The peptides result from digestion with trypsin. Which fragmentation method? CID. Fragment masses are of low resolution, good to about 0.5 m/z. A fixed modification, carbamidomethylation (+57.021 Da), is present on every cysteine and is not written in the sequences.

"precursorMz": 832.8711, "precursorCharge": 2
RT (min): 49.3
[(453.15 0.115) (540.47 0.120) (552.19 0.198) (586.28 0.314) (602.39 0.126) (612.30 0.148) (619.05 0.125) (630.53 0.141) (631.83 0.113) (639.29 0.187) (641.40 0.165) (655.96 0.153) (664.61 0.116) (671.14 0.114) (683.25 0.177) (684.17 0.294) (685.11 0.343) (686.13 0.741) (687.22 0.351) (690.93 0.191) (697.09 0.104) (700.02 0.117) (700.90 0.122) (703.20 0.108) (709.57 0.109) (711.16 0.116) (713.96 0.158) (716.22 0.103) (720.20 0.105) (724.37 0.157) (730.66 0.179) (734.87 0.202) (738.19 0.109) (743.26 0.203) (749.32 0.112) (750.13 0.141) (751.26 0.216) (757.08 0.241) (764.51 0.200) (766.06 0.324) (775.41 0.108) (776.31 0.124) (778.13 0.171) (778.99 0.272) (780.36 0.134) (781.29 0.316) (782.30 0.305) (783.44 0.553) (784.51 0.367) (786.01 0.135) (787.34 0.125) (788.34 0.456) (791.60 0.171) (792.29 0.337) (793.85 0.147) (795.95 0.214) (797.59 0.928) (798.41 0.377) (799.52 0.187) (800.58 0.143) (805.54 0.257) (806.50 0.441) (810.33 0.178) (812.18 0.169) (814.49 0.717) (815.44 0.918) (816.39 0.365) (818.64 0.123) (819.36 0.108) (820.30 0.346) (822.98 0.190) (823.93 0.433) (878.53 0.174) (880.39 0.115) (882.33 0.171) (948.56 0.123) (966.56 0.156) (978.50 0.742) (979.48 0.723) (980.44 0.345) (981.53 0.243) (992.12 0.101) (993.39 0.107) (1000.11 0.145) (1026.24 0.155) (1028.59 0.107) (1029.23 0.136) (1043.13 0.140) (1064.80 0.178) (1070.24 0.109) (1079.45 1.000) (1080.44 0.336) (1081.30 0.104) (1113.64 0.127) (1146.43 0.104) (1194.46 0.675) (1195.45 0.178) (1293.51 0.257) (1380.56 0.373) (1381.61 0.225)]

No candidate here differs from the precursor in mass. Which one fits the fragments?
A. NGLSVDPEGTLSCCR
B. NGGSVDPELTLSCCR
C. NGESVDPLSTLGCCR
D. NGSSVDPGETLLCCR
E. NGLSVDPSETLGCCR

NGLSVDPSETLGCCR, listed as E. Matching the b and y ions to the spectrum gives 11 for A, 2 for B, 10 for C, 2 for D and 13 for E.

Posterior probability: 99%
Interpreted peaks: y9 = 1079.45, y10 = 1194.46, p-H2O++ = 823.93, y12 = 1380.56, y9 isotope = 1080.44, b6 = 586.28, y11 = 1293.51, y12 isotope = 1381.61, y4 = 552.19, y12++ = 690.93, y10 isotope = 1195.45, b7 = 683.25, b9-NH3 = 882.33, b5-H2O = 453.15, y6-NH3 = 749.32